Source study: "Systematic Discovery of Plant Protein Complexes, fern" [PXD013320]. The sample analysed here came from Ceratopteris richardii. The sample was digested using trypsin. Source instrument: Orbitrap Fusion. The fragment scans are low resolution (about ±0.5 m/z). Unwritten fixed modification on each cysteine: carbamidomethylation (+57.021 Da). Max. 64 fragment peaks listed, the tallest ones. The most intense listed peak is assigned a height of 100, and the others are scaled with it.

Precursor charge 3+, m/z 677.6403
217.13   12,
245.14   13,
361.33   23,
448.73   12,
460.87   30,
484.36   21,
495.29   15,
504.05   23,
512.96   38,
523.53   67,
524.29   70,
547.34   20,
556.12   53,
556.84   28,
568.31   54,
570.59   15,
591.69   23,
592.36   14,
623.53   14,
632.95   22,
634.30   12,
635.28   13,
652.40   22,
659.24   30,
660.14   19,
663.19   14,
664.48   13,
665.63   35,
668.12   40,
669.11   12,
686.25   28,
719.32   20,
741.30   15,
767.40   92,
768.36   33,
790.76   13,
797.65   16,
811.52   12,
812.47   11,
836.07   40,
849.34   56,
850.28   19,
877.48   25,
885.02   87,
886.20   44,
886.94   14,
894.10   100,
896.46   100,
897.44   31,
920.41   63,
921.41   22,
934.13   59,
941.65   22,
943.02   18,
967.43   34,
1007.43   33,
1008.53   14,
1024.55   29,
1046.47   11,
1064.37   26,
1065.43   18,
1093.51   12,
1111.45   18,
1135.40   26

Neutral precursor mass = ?
Mass (neutral) 2029.899 Da, computed as (m/z − 1.00728) × 3.

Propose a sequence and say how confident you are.
MIYDYYASGAEDQYTLK [confident, 99%]

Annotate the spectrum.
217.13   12 a2,
245.14   13 b2,
361.33   23 y3,
448.73   12 y7++,
460.87   30 n/a,
484.36   21 y8++,
495.29   15 b8-H2O++ or a4,
504.05   23 n/a,
512.96   38 y9++,
523.53   67 n/a,
524.29   70 y4,
547.34   20 n/a,
556.12   53 y10++,
556.84   28 n/a,
568.31   54 b10++,
570.59   15 n/a,
591.69   23 y11++,
592.36   14 n/a,
623.53   14 n/a,
632.95   22 b11++,
634.30   12 n/a,
635.28   13 n/a,
652.40   22 y5,
659.24   30 n/a,
660.14   19 n/a,
663.19   14 n/a,
664.48   13 y12-H2O++,
665.63   35 n/a,
668.12   40 n/a,
669.11   12 n/a,
686.25   28 b5,
719.32   20 n/a,
741.30   15 n/a,
767.40   92 y6,
768.36   33 y6 M+1,
790.76   13 n/a,
797.65   16 n/a,
811.52   12 n/a,
812.47   11 n/a,
836.07   40 b14++,
849.34   56 b6,
850.28   19 b6 M+1,
877.48   25 b15-H2O++,
885.02   87 n/a,
886.20   44 n/a,
886.94   14 n/a,
894.10   100 y15++,
896.46   100 y7,
897.44   31 y7 M+1,
920.41   63 b7,
921.41   22 b7 M+1,
934.13   59 b16-H2O++,
941.65   22 n/a,
943.02   18 b16++,
967.43   34 y8,
1007.43   33 b8,
1008.53   14 b8 M+1,
1024.55   29 y9,
1046.47   11 b9-H2O,
1064.37   26 b9,
1065.43   18 b9 M+1,
1093.51   12 y10-H2O,
1111.45   18 y10,
1135.40   26 b10